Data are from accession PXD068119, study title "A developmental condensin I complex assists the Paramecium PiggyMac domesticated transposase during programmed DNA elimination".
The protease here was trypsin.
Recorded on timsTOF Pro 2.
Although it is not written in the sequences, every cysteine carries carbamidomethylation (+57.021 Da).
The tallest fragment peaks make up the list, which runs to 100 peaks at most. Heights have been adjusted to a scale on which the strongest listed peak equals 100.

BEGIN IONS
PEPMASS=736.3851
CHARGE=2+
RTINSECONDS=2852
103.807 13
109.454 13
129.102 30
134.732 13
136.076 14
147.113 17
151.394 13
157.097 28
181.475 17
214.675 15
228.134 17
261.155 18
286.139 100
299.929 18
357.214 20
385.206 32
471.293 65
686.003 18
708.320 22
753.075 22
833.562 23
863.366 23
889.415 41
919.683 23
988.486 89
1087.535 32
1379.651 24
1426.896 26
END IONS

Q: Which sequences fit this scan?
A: VGEVVVDSTDPLNK
Certainty: very high, 99%
Could also be: n/a

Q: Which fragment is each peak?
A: 129.102 -> a2, 147.113 -> y1, 157.097 -> b2, 228.134 -> internal-LN, 261.155 -> y2, 286.139 -> b3, 357.214 -> y3-17, 385.206 -> b4, 471.293 -> y4, 889.415 -> y8, 988.486 -> y9

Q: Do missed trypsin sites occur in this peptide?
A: No missed sites.

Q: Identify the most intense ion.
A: The identity of the m/z 286.139 peak is b3: the first 3 residues (VGE), charge 1+.

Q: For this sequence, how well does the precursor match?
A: Theoretical m/z = 736.3856, thus error = -0.6 ppm.